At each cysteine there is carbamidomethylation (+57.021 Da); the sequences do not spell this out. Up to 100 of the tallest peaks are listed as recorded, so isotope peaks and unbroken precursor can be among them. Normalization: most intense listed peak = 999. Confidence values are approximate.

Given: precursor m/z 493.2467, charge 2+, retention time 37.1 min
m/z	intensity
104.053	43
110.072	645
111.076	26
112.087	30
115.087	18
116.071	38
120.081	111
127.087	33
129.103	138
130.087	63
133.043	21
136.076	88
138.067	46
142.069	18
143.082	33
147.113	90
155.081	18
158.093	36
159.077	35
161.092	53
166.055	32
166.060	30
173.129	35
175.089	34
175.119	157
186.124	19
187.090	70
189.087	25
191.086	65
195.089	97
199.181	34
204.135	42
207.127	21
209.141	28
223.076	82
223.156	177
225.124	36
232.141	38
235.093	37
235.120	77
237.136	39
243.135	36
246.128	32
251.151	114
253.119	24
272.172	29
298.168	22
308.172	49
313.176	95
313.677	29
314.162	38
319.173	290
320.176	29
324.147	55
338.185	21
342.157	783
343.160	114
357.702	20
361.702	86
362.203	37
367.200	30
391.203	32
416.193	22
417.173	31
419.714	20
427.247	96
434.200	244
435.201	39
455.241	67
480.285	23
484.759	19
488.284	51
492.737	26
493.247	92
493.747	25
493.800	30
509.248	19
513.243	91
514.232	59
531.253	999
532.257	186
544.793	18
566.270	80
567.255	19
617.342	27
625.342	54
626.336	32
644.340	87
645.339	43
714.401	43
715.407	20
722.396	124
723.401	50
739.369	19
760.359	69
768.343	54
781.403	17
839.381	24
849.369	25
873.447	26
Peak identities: 110.07 imm. H, 111.08 imm. H isotope, 112.09 imm. R-NH3, 120.08 imm. F, 158.09 y1-NH3, 175.12 y1, 195.09 internal GH, 223.16 internal HI-CO, 251.15 internal HI, 308.17 internal GHI, 314.16 a3, 319.17 y3, 320.18 y3 isotope, 324.15 b3-H2O, 342.16 b3, 343.16 b3 isotope, 391.20 y7++, 416.19 y4-H2O, 417.17 y4-NH3, 419.71 y8++, 427.25 a4, 434.20 y4, 435.20 y4 isotope, 455.24 b4, 493.25 p++, 493.75 p++ isotope, 513.24 y5-H2O, 514.23 y5-NH3, 531.25 y5, 532.26 y5 isotope, 644.34 y6, 645.34 y6 isotope, 781.40 y7
Peptide candidates:
1. FGHIPN[Deamidated]GSR, probability 99%
Modified residues: deamidation on N6
Formula: C43H64N14O13
Monoisotopic mass: 984.4777 Da
Precursor mass error: +1.1 ppm
Bond coverage: 7 of 8
Protein match: Trehalase (P32358)
Organism: Bombyx mori
Precursor neutral mass: 984.479 Da
Order not fixed by the main ion series: G7-S8

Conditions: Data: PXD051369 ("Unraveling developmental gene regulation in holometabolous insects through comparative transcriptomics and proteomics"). This one is from Bombyx mori. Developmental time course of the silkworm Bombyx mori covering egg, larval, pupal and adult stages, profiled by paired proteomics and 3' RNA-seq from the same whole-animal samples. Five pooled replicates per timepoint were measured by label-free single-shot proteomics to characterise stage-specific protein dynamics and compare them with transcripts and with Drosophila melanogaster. Conditions of this sample: material: whole animal; time: pupa, day 3 post-pupation; stage: pupa. Cleaved with trypsin. Measured on Orbitrap Exploris 480 (HCD).